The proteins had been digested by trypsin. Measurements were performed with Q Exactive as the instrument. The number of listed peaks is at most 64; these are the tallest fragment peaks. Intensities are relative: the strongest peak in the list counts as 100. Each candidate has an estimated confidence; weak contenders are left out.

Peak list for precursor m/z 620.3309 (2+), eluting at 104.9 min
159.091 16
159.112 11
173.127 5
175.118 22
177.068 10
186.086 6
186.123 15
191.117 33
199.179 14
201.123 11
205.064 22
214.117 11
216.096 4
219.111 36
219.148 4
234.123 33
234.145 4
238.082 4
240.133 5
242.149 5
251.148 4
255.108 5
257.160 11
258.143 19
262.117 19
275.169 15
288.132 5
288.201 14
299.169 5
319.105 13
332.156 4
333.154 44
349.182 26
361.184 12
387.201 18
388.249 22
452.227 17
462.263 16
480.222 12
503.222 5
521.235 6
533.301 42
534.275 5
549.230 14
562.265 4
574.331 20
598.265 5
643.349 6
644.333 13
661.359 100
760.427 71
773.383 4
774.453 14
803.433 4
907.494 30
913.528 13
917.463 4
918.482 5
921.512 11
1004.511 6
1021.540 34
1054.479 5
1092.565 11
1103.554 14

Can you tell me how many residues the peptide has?
11 residues long.

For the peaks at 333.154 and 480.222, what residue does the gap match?
With a residue mass of 147.068, phenylalanine (F) matches the gap of 147.068.

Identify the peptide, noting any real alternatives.
FANFVQAISSR 90%

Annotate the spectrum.
internal IS-CO 173.127 | y1 175.118 | internal AN 186.086 | a2 191.117 | internal IS 201.123 | b2 219.111 | internal NF-CO 234.123 | internal NF 262.117 | internal VQA 299.169 | y3-NH3 332.156 | b3 333.154 | y3 349.182 | internal NFV 361.184 | a4 452.227 | y4 462.263 | b4 480.222 | y5 533.301 | b5-NH3 562.265 | y6-H2O 643.349 | y6-NH3 644.333 | y6 661.359 | y7 760.427 | y8 907.494 | y9-NH3 1004.511 | y9 1021.540 | y10 1092.565

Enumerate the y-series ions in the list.
y1, y3, y4, y5, y6, y7, y8, y9 and y10.

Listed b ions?
b2, b3 and b4.

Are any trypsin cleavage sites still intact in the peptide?
Zero.